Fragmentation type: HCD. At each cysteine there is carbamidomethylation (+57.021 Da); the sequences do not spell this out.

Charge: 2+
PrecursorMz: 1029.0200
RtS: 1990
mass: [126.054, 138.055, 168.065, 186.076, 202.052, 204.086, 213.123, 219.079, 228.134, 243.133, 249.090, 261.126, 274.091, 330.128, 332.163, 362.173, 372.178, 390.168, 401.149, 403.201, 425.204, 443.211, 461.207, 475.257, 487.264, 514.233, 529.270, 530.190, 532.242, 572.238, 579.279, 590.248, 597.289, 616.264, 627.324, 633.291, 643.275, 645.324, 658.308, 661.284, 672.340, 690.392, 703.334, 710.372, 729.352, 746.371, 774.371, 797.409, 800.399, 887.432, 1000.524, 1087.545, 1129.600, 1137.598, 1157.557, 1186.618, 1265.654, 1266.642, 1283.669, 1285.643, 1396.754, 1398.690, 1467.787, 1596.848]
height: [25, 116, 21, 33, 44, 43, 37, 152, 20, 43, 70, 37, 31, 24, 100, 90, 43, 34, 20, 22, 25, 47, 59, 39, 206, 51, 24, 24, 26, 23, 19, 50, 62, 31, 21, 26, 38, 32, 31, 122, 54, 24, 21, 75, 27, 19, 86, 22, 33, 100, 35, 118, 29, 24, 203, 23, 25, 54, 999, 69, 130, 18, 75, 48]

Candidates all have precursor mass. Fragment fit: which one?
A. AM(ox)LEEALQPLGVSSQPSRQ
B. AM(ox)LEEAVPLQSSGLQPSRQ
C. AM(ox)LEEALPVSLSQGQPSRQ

It is C, AM(ox)LEEALPVSLSQGQPSRQ.

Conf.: firm
Annotation: 487.26 is y(4), 672.34 is y(6), 800.40 is y(7), 887.43 is y(8), 1000.52 is y(9), 1087.55 is y(10), 1186.62 is y(11), 1283.67 is y(12), 1396.75 is y(13), 1467.79 is y(14), 1596.85 is y(15), 219.08 is b(2), 332.16 is b(3), 461.21 is b(4), 590.25 is b(5), 661.28 is b(6), 774.37 is b(7), 1265.65 is y(12)-H2O, 1266.64 is y(12)-NH3, 572.24 is b(5)-H2O, 597.29 is b(6)-CH4SO, 643.28 is b(6)-H2O, 710.37 is b(7)-CH4SO, 633.29 is a(6), 746.37 is a(7), 243.13 is LE internal, 261.13 is M(ox)L internal, 330.13 is EEA internal, 372.18 is LEE internal, 390.17 is M(ox)LE internal, 443.21 is LEEA internal